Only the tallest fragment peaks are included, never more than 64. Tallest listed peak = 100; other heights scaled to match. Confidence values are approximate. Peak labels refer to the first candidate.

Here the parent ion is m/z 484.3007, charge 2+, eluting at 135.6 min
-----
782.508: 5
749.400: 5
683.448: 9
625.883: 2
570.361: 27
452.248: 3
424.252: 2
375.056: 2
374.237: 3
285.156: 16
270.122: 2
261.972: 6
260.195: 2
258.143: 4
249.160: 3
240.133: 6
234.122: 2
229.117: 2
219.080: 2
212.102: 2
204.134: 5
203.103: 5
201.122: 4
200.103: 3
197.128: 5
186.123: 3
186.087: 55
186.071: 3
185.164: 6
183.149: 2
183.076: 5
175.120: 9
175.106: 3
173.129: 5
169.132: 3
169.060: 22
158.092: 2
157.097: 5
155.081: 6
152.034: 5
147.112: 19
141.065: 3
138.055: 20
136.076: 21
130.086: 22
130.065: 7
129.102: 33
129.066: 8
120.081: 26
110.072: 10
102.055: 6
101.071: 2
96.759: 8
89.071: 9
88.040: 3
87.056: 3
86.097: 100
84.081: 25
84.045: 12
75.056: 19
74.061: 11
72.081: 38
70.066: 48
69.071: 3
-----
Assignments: imm. P (70.066); imm. V (72.081); imm. Q-NH3 (84.045); imm. K-NH3 (84.081); imm. L/I (86.097); imm. Q (101.071); y1-H2O (129.102); y1-NH3 (130.086); y1 (147.112); int(VG) (157.097); a2 (158.092); b2-NH3 (169.060); int(PV-CO) (169.132); b2 (186.087); int(PV) (197.128); y2 (260.195); b3 (285.156); y4 (374.237); int(PVGGI) (424.252); y6 (570.361); y7 (683.448); y8 (782.508)
Potential peptides:
1. GQVLPVGGIK (confidence 99%)
Error: +0.7 ppm; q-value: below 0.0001

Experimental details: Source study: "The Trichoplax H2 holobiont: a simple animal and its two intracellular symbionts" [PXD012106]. This sample is of Trichoplax sp. H2 origin. Sample details: material: whole animals. The digesting enzyme was trypsin. Precursors were fragmented using HCD; instrument: Q Exactive.